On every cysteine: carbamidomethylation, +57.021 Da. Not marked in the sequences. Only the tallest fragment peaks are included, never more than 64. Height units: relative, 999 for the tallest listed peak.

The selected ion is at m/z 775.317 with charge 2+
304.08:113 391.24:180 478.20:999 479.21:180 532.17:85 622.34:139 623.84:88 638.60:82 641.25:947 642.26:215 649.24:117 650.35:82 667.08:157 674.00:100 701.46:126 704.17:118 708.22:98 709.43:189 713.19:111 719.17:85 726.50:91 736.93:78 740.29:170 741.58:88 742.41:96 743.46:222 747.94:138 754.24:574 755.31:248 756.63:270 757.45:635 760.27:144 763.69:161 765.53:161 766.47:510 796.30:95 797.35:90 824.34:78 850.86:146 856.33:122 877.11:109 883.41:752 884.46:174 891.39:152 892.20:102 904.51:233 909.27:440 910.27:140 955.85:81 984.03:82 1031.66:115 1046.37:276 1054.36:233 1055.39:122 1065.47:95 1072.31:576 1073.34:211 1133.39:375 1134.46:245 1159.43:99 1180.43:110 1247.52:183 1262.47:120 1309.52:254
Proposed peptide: DGDESYELYSSER
How sure: 0.99
Modified residues: none
Molecular formula: C64H92N16O29
Share of listed intensity explained: 60%
Backbone bonds with an ion: 9 of 12
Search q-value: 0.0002
Protein match: Aminotransferase class I/classII large domain-containing protein (KP509_02G073800, A0A8T2VFF9)
Residues: 380-392
Precursor neutral mass: 1548.619 Da
Order taken from the database: D1-D3, E12-R13
Interpreted peaks: 304.08 is y2 +ER, 391.24 is y3 +S, 478.20 is y4 +S, 641.25 is y5 +Y, 754.24 is y6 +L, 883.41 is y7 +E, 1046.37 is y8 +Y, 1133.39 is y9 +S, 1262.47 is y10 +E, 667.08 is b6, 796.30 is b7 +E, 909.27 is b8 +L, 1072.31 is b9 +Y, 1159.43 is b10 +S, 649.24 is b6-H2O, 1054.36 is b9-H2O, 766.47 is prec-H2O^2, 479.21 is y4 13C, 642.26 is y5 13C, 755.31 is y6 13C, 884.46 is y7 13C, 910.27 is b8 13C, 1055.39 is b9-H2O 13C, 1073.34 is b9 13C, 1134.46 is y9 13C

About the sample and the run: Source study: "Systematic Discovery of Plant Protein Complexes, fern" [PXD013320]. Species: Ceratopteris richardii. The sample: run type: fraction series; material: frond extract; extract: native extract, size exclusion chromatography. The protein sample was treated with trypsin for digestion. The mass spectrometer used for acquisition was Orbitrap Fusion. Fragments were measured at unit resolution, so match them within 0.5 m/z.